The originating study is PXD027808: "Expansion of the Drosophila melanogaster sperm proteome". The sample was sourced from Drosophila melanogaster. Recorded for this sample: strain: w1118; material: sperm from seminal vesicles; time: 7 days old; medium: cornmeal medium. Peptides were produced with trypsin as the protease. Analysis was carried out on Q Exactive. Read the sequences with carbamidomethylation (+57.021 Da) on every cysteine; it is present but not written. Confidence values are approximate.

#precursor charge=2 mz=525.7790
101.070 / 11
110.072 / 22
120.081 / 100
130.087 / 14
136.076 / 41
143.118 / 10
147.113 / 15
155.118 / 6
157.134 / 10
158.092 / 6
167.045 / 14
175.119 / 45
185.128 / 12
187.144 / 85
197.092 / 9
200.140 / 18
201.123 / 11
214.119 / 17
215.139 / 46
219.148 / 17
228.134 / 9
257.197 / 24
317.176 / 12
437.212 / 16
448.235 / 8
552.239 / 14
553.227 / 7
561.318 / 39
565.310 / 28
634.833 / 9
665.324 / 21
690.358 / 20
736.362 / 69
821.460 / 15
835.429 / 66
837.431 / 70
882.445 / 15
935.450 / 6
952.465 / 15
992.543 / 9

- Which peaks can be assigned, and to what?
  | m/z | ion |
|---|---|
| 120.081 | immonium F |
| 837.431 | y6 |
| 175.119 | y1 |
| 561.318 | y4 |
| 690.358 | y5 |
| 214.119 | b2 |
| 197.092 | b2-NH3 |
| 448.235 | y3 |
| 158.092 | y1-NH3 |

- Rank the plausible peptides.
  VNFEICLR (0.90)

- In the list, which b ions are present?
  b2.